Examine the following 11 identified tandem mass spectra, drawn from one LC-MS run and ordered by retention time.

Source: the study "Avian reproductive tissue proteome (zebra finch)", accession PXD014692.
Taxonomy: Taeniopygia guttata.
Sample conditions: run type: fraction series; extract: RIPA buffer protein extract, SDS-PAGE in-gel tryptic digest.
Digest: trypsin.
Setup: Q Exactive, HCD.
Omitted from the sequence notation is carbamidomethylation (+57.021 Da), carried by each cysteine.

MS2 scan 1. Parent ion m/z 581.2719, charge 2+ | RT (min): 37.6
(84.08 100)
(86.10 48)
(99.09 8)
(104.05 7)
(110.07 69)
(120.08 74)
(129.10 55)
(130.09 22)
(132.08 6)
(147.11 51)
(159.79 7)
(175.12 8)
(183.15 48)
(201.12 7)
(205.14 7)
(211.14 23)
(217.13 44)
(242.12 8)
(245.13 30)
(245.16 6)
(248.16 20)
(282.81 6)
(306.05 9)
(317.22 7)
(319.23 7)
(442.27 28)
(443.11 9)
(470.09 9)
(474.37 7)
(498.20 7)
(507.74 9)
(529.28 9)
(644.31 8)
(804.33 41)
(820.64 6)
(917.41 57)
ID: FPLCDGSHTK [0.99]
Modifications: only the fixed ones; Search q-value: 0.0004; Residues whose order the peaks leave open: C4-D5, G6-H8
Ion assignments:
| m/z | ion |
|---|---|
| 84.08 | imm(K-NH3) |
| 120.08 | imm(F) |
| 110.07 | imm(H) |
| 917.41 | y_8 |
| 129.10 | y_1-H2O |
| 147.11 | y_1 |
| 183.15 | internal PL-CO |
| 86.10 | imm(L/I) |
| 217.13 | a_2 |
| 804.33 | y_7 |
| 245.13 | b_2 |
| 211.14 | internal PL |
| 130.09 | y_1-NH3 |
| 248.16 | y_2 |
| 529.28 | y_5 |
| 507.74 | y_9^2 |

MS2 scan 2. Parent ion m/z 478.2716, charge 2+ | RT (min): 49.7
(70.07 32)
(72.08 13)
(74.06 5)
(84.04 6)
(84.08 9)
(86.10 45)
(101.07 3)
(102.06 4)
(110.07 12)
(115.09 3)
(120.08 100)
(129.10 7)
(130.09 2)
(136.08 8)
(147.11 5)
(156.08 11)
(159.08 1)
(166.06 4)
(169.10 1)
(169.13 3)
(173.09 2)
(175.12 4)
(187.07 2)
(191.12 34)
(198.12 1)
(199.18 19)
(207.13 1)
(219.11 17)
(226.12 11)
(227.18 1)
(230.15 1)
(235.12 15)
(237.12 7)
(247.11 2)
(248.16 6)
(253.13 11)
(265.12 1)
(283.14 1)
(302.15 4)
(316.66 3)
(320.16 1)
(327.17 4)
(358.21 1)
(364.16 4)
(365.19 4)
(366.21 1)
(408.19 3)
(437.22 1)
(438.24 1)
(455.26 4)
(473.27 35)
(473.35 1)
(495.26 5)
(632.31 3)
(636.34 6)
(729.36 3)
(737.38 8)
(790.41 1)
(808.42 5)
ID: LIPHELPH [0.99]
Modifications: none; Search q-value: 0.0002; Residues whose order the peaks leave open: none
Ion assignments:
| m/z | ion |
|---|---|
| 86.10 | imm(L/I) |
| 70.07 | imm(P) |
| 199.18 | a_2 |
| 235.12 | y_2-H2O |
| 110.07 | imm(H) |
| 253.13 | y_2 |
| 156.08 | y_1 |
| 84.04 | imm(E-H2O) |
| 495.26 | y_4 |
| 365.19 | y_6^2 |
| 102.06 | imm(E) |
| 364.16 | internal PHE |
| 316.66 | y_5^2 |
| 632.31 | y_5 |
| 729.36 | y_6 |
| 227.18 | b_2 |
| 366.21 | y_3 |

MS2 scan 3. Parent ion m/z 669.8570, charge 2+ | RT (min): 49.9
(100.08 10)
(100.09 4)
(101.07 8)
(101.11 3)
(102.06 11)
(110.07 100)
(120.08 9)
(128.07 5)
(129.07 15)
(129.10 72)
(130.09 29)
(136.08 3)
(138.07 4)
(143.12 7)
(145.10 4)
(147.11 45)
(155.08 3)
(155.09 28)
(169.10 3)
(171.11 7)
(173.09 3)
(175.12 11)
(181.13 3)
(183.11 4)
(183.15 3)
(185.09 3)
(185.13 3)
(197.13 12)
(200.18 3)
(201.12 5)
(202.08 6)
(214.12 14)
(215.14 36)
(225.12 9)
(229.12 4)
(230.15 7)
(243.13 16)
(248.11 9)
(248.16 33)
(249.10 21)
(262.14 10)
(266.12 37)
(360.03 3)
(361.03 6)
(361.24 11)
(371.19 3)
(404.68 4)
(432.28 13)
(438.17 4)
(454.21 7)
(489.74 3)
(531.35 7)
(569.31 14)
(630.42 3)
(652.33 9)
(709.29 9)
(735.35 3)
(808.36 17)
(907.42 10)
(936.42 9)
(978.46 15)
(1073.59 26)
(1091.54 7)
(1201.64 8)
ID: HQGDAAEVVALTK [0.99]
Modifications: none; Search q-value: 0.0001; Residues whose order the peaks leave open: G3-D4, A5-E7
Ion assignments:
| m/z | ion |
|---|---|
| 110.07 | imm(H) |
| 129.10 | y_1-H2O |
| 147.11 | y_1 |
| 266.12 | b_2 |
| 215.14 | internal LT |
| 248.16 | y_2 |
| 130.09 | y_1-NH3 |
| 1073.59 | y_11 |
| 249.10 | b_2-NH3 |
| 808.36 | b_8 |
| 978.46 | b_10 |
| 432.28 | y_4 |
| 197.13 | internal LT-H2O |
| 361.24 | y_3 |
| 102.06 | imm(E) |
| 907.42 | b_9 |
| 709.29 | b_7 |
| 248.11 | b_2-H2O |
| 101.07 | imm(Q) |
| 1201.64 | y_12 |
| 171.11 | internal VA |
| 230.15 | y_2-H2O |
| 454.21 | b_9^2 |
| 143.12 | internal VA-CO |
| 1091.54 | b_11 |
| 531.35 | y_5 |
| 201.12 | internal EV-CO |
| 229.12 | internal EV |
| 438.17 | b_4 |
| 404.68 | b_8^2 |
| 371.19 | internal AAEV |
| 101.11 | imm(K) |
| 630.42 | y_6 |
| 185.13 | internal AL |
| 489.74 | b_10^2 |

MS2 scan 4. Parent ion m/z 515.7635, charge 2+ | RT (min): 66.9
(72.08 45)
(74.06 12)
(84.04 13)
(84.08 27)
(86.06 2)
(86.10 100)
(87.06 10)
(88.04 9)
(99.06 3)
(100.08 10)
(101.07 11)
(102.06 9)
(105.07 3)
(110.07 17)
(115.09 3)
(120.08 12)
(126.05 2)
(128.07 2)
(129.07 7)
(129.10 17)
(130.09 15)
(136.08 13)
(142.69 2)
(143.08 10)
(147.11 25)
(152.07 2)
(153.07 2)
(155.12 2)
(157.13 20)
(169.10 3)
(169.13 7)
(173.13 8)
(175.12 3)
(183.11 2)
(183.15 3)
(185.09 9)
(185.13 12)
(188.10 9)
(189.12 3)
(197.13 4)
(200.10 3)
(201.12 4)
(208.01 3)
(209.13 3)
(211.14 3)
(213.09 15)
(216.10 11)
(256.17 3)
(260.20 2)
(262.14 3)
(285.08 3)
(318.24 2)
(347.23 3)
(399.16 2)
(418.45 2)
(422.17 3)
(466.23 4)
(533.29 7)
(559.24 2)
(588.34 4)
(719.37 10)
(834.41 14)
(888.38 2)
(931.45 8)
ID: VPDWADTVK [0.99]
Modifications: none; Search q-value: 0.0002; Residues whose order the peaks leave open: A5-D6, T7-V8
Ion assignments:
| m/z | ion |
|---|---|
| 72.08 | imm(V) |
| 84.08 | imm(K-NH3) |
| 147.11 | y_1 |
| 129.10 | y_1-H2O |
| 130.09 | y_1-NH3 |
| 74.06 | imm(T) |
| 719.37 | y_6 |
| 88.04 | imm(D) |
| 931.45 | y_8 |
| 169.13 | a_2 |
| 533.29 | y_5 |
| 197.13 | b_2 |
| 466.23 | y_8^2 |
| 347.23 | y_3 |
| 399.16 | internal PDW |

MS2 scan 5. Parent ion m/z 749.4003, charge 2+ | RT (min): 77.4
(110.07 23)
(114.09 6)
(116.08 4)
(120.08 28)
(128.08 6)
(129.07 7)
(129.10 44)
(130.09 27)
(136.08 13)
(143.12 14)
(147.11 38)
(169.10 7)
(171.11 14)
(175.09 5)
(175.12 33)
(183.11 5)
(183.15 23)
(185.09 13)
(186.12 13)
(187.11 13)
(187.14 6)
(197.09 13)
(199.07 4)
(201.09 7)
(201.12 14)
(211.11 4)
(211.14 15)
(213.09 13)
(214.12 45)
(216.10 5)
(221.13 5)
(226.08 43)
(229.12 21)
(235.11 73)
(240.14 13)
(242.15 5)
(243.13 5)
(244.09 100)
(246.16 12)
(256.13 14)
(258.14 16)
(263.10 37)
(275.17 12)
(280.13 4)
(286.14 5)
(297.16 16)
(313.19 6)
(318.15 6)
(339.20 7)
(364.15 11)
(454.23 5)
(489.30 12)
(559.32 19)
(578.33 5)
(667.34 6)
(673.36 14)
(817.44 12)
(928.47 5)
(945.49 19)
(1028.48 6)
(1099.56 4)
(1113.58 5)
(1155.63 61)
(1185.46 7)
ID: ENVPLQDNVTLQK [0.99]
Modifications: none; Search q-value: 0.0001; Residues whose order the peaks leave open: E1-N2, P4-L5, D7-V9, T10-L11
Ion assignments:
| m/z | ion |
|---|---|
| 244.09 | b_2 |
| 1155.63 | y_10 |
| 129.10 | y_1-H2O |
| 226.08 | b_2-H2O |
| 147.11 | y_1 |
| 130.09 | y_1-NH3 |
| 945.49 | y_8 |
| 258.14 | y_2-NH3 |
| 489.30 | y_4 |
| 275.17 | y_2 |
| 817.44 | y_7 |
| 339.20 | internal PLQ |
| 667.34 | internal PLQDNV |
| 216.10 | a_2 |
| 454.23 | internal PLQD |
| 578.33 | y_10^2 |
| 928.47 | y_8-NH3 |

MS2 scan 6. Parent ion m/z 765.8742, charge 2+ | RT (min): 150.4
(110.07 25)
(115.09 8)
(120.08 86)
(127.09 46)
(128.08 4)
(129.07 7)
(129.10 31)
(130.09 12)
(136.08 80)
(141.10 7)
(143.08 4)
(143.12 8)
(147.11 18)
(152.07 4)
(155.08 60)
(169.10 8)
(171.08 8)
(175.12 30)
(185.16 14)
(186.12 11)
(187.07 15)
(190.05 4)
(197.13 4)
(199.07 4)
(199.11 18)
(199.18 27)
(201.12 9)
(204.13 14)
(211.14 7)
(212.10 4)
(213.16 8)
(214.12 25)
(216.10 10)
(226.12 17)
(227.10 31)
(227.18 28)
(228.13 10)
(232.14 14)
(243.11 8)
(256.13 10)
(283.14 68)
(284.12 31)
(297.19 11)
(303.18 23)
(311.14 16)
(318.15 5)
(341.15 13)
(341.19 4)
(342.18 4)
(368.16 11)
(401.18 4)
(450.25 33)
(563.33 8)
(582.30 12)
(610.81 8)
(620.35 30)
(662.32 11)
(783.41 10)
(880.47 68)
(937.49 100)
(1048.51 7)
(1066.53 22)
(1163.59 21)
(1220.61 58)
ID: FYGPEGPYGIFAGR [0.99]
Modifications: none; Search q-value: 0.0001; Residues whose order the peaks leave open: F1-Y2
Ion assignments:
| m/z | ion |
|---|---|
| 937.49 | y_9 |
| 120.08 | imm(F) |
| 136.08 | imm(Y) |
| 880.47 | y_8 |
| 283.14 | a_2 |
| 155.08 | internal GP |
| 1220.61 | y_12 |
| 127.09 | internal GP-CO |
| 450.25 | y_4 |
| 284.12 | internal GPE |
| 227.10 | internal PE |
| 175.12 | y_1 |
| 620.35 | y_6 |
| 303.18 | y_3 |
| 1066.53 | y_10 |
| 1163.59 | y_11 |
| 199.11 | internal PE-CO |
| 311.14 | b_2 |
| 187.07 | internal EG |
| 232.14 | y_2 |
| 582.30 | y_11^2 |
| 368.16 | b_3 |
| 783.41 | y_7 |
| 610.81 | y_12^2 |
| 563.33 | y_5 |
| 129.07 | internal AG |
| 318.15 | internal YGP |

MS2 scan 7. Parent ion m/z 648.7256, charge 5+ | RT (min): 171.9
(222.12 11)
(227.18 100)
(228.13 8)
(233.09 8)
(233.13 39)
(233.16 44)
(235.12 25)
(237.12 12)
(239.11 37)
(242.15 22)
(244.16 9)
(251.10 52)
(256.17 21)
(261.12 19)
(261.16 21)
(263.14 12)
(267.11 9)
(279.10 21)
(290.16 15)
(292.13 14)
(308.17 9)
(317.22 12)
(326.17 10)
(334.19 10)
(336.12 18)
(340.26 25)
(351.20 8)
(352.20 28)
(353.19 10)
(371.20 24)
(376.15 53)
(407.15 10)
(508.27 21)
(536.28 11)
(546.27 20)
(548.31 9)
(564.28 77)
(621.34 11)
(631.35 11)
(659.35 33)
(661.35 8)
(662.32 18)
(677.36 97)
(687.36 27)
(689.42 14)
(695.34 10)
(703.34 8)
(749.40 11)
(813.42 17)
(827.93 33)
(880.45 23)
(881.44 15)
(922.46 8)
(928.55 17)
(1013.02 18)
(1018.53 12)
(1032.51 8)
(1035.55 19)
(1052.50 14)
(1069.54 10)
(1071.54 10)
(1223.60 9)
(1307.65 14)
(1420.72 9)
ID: HTLPDLPYDYGALEPHINAEIMQLHHSK [0.99]
Modifications: none; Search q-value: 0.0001; Residues whose order the peaks leave open: H1-T2, P4-D5, P7-D9, G11-E14, P15-I17, N18-I21, H26-K28
Ion assignments:
| m/z | ion |
|---|---|
| 677.36 | b_6 |
| 564.28 | b_5 |
| 376.15 | internal PYD |
| 239.11 | b_2 |
| 659.35 | b_6-H2O |
| 827.93 | y_14^2 |
| 352.20 | b_3 |
| 371.20 | y_3 |
| 880.45 | y_7 |
| 242.15 | internal GAL |
| 508.27 | y_4 |
| 546.27 | b_5-H2O |
| 336.12 | internal DYG |
| 662.32 | internal PHINAE |
| 1013.02 | y_18^2 |
| 1052.50 | b_9 |
| 1307.65 | y_11 |
| 292.13 | internal YGA |
| 749.40 | y_6 |
| 621.34 | y_5 |
| 407.15 | internal DYGA |
| 326.17 | internal LPD |
| 334.19 | b_3-H2O |
| 353.19 | y_3-H2O |

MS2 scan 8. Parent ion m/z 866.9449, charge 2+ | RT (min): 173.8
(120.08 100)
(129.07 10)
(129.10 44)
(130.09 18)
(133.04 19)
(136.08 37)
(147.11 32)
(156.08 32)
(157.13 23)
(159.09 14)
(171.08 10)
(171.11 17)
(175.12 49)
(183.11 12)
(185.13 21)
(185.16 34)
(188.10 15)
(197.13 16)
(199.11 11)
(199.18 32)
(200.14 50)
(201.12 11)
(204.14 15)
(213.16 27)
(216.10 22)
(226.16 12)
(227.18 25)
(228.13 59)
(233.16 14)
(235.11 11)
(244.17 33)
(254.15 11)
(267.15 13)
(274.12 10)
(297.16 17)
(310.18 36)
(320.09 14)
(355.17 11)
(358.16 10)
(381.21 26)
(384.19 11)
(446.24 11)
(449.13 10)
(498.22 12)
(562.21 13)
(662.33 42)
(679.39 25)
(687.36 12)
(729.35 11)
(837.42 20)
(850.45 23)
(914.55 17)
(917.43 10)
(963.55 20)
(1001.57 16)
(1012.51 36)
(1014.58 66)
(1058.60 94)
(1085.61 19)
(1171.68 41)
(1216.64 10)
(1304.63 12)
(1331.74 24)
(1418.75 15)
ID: GM[+15.9949]DELIGSGTNILAGLR [0.90]
Modifications: oxidation on M2; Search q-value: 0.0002; Residues whose order the peaks leave open: G1-D3, G9-L16
Ion assignments:
| m/z | ion |
|---|---|
| 1058.60 | y_11 |
| 175.12 | y_1 |
| 1171.68 | y_12 |
| 914.55 | y_9 |
| 1001.57 | y_10 |
| 320.09 | b_3 |
| 562.21 | b_5 |
| 498.22 | b_5-CH4SO |
| 449.13 | b_4 |

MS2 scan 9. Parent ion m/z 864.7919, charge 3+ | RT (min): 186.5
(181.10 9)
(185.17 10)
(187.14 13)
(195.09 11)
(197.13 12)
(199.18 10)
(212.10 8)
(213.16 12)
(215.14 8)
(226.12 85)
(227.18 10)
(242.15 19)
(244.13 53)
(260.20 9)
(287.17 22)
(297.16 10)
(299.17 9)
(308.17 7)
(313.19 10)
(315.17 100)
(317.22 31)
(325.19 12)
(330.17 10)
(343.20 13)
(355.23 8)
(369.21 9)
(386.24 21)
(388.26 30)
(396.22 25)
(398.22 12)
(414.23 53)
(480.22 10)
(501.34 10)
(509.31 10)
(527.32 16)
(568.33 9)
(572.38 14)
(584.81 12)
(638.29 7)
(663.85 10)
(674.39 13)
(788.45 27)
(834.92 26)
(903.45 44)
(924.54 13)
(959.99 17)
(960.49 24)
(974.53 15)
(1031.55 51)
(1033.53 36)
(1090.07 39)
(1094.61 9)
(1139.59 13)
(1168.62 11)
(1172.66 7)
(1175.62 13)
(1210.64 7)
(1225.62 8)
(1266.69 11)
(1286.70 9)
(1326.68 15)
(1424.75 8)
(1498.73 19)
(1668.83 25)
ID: ATAAVIFLHGLGDTGHGWSEALAGIK [0.99]
Modifications: none; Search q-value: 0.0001; Residues whose order the peaks leave open: A1-T2, G10-L11, G12-D13, S19-E20, I25-K26
Ion assignments:
| m/z | ion |
|---|---|
| 315.17 | b_4 |
| 226.12 | b_3-H2O |
| 244.13 | b_3 |
| 414.23 | b_5 |
| 1031.55 | y_10 |
| 903.45 | y_18^2 |
| 1090.07 | y_21^2 |
| 1033.53 | y_20^2 |
| 317.22 | y_3 |
| 388.26 | y_4 |
| 788.45 | y_8 |
| 834.92 | y_17^2 |
| 396.22 | b_5-H2O |
| 1668.83 | y_17 |
| 960.49 | y_19^2 13C |
| 287.17 | a_4 |
| 386.24 | a_5 |
| 1498.73 | y_15 |
| 242.15 | internal AAV |
| 959.99 | y_19^2 |
| 527.32 | b_6 |
| 974.53 | y_9 |
| 1326.68 | y_13 |
| 572.38 | y_6 |
| 343.20 | internal TAAV |
| 924.54 | b_9 |
| 1139.59 | y_22^2 |
| 674.39 | b_7 |
| 584.81 | y_11^2 |
| 398.22 | internal FLH |
| 213.16 | internal VI |
| 1168.62 | y_11 |
| 1266.69 | b_13 |
| 195.09 | internal HG |
| 509.31 | b_6-H2O |
| 663.85 | y_13^2 |
| 501.34 | y_5 |
| 313.19 | internal ALAG |
| 297.16 | b_4-H2O |
| 185.17 | internal VI-CO |
| 260.20 | y_2 |
| 1225.62 | y_12 |
| 1424.75 | b_15 |
| 355.23 | internal AAVI |
| 1210.64 | y_24^2 |
| 308.17 | internal LHG |

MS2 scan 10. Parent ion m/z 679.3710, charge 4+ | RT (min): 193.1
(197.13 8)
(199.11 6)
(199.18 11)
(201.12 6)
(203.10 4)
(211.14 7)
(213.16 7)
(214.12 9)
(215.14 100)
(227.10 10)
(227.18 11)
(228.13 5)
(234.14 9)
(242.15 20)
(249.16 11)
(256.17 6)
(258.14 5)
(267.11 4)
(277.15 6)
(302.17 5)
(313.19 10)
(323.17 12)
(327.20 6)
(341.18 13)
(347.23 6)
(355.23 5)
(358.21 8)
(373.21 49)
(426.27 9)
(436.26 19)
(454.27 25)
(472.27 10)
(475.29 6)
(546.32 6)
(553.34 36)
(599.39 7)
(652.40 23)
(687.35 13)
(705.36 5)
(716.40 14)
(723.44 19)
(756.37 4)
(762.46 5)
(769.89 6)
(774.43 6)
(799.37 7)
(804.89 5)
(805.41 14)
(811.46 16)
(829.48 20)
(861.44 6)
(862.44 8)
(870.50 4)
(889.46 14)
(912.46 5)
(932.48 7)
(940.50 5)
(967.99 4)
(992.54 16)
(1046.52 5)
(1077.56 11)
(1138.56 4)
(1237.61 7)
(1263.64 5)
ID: TEKPLFLYLAFQSVHEPLEVPEK [0.90]
Modifications: none; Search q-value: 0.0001; Residues whose order the peaks leave open: T1-F6, F11-Q12, S13-V14, P17-E19, P21-K23
Ion assignments:
| m/z | ion |
|---|---|
| 373.21 | y_3 |
| 454.27 | y_4-H2O |
| 829.48 | b_7 |
| 992.54 | b_8 |
| 811.46 | y_7 |
| 805.41 | y_14^2 |
| 716.40 | b_6 |
| 687.35 | y_12-H2O^2 |
| 341.18 | b_3-H2O |
| 1077.56 | y_9 |
| 472.27 | y_4 |
| 358.21 | internal PLF |
| 769.89 | y_13^2 |
| 940.50 | y_8 |
| 258.14 | y_2-H2O |
| 1263.64 | y_11 |
| 203.10 | a_2 |

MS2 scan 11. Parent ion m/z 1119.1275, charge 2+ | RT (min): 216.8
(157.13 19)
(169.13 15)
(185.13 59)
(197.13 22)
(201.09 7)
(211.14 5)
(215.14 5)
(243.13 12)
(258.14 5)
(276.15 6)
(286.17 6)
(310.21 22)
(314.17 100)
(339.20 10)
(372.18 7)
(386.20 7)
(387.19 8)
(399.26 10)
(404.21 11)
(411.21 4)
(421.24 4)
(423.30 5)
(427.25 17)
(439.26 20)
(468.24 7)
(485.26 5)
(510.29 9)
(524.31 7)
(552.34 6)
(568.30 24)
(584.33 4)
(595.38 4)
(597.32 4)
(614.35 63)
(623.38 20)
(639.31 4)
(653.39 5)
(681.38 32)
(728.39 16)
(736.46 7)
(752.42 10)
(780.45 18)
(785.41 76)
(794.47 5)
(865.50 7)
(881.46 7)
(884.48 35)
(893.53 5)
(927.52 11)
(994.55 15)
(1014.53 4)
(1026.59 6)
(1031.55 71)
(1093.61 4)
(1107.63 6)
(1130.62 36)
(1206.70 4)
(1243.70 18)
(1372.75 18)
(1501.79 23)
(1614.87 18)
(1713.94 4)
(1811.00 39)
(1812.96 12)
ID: LAELPVLEELVFVGNPLQEK [0.99]
Modifications: none; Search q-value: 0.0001; Residues whose order the peaks leave open: L1-A2, P16-L17, E19-K20
Ion assignments:
| m/z | ion |
|---|---|
| 314.17 | b_3 |
| 785.41 | y_7 |
| 1031.55 | y_9 |
| 614.35 | y_5 |
| 185.13 | b_2 |
| 1811.00 | y_16 |
| 1130.62 | y_10 |
| 884.48 | y_8 |
| 681.38 | internal PVLEEL |
| 568.30 | internal PVLEE |
| 1501.79 | y_13 |
| 197.13 | internal PV |
| 310.21 | internal LPV |
| 439.26 | internal ELPV |
| 623.38 | b_6 |
| 157.13 | a_2 |
| 1243.70 | y_11 |
| 1614.87 | y_14 |
| 1372.75 | y_12 |
| 427.25 | b_4 |
| 728.39 | y_6 |
| 169.13 | internal PV-CO |
| 994.55 | b_9 |
| 243.13 | internal EL |
| 404.21 | y_3 |
| 339.20 | internal PLQ |
| 399.26 | a_4 |
| 387.19 | y_3-NH3 |
| 386.20 | y_3-H2O |
| 736.46 | b_7 |
| 201.09 | internal AE |
| 468.24 | internal PLQE |
| 372.18 | internal LEE |
| 524.31 | b_5 |
| 865.50 | b_8 |
| 1107.63 | b_10 |
| 276.15 | y_2 |
| 286.17 | a_3 |
| 211.14 | internal LP |
| 215.14 | internal EL-CO |
| 258.14 | y_2-H2O |
| 423.30 | internal LPVL |
| 485.26 | internal LEEL |
| 1206.70 | b_11 |
| 1713.94 | y_15 |
| 595.38 | a_6 |
| 1014.53 | y_9-NH3 |
| 597.32 | y_5-NH3 |